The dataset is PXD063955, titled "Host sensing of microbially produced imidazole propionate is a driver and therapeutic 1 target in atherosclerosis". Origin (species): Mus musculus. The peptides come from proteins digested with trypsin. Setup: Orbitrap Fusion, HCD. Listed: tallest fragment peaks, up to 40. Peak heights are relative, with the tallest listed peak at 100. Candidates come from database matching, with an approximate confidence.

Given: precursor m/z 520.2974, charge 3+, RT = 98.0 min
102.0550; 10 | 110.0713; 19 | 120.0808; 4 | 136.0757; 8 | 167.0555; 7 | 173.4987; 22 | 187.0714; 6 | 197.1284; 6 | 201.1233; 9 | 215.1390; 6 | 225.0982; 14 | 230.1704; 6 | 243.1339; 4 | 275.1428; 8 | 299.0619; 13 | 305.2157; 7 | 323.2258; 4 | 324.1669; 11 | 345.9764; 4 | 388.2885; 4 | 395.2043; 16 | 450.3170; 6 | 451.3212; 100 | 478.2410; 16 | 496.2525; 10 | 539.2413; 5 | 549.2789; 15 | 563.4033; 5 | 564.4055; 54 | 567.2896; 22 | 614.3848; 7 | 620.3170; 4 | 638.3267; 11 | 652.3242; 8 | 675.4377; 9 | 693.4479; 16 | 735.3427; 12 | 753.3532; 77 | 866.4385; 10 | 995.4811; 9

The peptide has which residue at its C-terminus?
Lysine [K].

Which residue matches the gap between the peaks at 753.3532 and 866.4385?
The difference is 113.0853, which corresponds to leucine or isoleucine (L/I), residue mass 113.0841.

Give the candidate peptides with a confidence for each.
HSVATAADLELK[TMTpro] 0.99

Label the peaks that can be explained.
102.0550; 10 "immonium E" | 110.0713; 19 "immonium H" | 120.0808; 4 "n/a" | 136.0757; 8 "n/a" | 167.0555; 7 "n/a" | 173.4987; 22 "n/a" | 187.0714; 6 "int AD" | 197.1284; 6 "n/a" | 201.1233; 9 "n/a" | 215.1390; 6 "int LE-CO" | 225.0982; 14 "b2" | 230.1704; 6 "n/a" | 243.1339; 4 "int LE" | 275.1428; 8 "b6-H2O++" | 299.0619; 13 "n/a" | 305.2157; 7 "intact tag" | 323.2258; 4 "n/a" | 324.1669; 11 "b3" | 345.9764; 4 "n/a" | 388.2885; 4 "n/a" | 395.2043; 16 "b4" | 450.3170; 6 "n/a" | 451.3212; 100 "y1" | 478.2410; 16 "b5-H2O" | 496.2525; 10 "b5" | 539.2413; 5 "n/a" | 549.2789; 15 "b6-H2O" | 563.4033; 5 "n/a" | 564.4055; 54 "y2" | 567.2896; 22 "b6" | 614.3848; 7 "n/a" | 620.3170; 4 "b7-H2O" | 638.3267; 11 "b7" | 652.3242; 8 "n/a" | 675.4377; 9 "y3-H2O" | 693.4479; 16 "y3" | 735.3427; 12 "b8-H2O" | 753.3532; 77 "b8" | 866.4385; 10 "b9" | 995.4811; 9 "b10"

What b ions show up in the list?
b2, b3, b4, b5, b6, b7, b8, b9 and b10.